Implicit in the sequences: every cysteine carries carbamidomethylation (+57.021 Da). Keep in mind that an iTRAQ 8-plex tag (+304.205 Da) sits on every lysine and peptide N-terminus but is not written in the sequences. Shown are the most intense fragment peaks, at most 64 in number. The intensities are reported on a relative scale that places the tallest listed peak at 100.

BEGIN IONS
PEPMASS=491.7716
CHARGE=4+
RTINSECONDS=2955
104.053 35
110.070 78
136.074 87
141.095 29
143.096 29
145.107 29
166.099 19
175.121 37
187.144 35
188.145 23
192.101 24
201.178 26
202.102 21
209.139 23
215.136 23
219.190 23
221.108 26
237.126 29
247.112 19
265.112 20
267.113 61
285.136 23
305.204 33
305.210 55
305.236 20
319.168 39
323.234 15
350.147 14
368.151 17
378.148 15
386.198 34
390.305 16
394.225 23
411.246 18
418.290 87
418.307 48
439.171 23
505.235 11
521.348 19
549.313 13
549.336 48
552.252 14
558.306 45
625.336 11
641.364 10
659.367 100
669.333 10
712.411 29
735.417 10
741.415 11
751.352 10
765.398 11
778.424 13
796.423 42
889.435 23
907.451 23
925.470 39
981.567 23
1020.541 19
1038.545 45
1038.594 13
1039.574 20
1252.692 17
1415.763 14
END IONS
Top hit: IMYTILEHTFHVR (secure)
Mods: only the fixed ones
Formula: C84[13C]7H142N23[15N]O22S
Monoisotopic mass: 1963.0656 Da
Matched intensity: 48%
Backbone bonds with an ion: 10 of 12
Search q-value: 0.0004
Order not fixed by the main ion series: T4-I5, H11-V12
Peak assignments:
imm M 104.053
imm H 110.070
imm Y 136.074
y1 175.121
internal-FH 285.136
a1 390.305
y3-NH3 394.225
y3 411.246
b1 418.290
a2 521.348
b2 549.336
y4 558.306
y5-H2O 641.364
y5 659.367
b3 712.411
y6-H2O 778.424
y6 796.423
y7-H2O 907.451
y7 925.470
y8-H2O 1020.541
y8 1038.545
y10 1252.692
y11 1415.763

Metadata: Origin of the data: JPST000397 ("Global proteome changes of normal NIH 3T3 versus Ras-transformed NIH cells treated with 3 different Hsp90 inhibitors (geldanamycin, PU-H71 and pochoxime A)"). The specimen is from Mus musculus. Sample conditions: material: cultured fibroblast cells; time: 24 h treatment; medium: DMEM with 10% fetal bovine serum; mixed in run: normal NIH-3T3 and Ras-transformed NIH-3T3 cells treated with vehicle (DMSO), geldanamycin, PU-H71 or pochoxime A. For digestion, trypsin was used. The peptides were measured on TripleTOF 5600.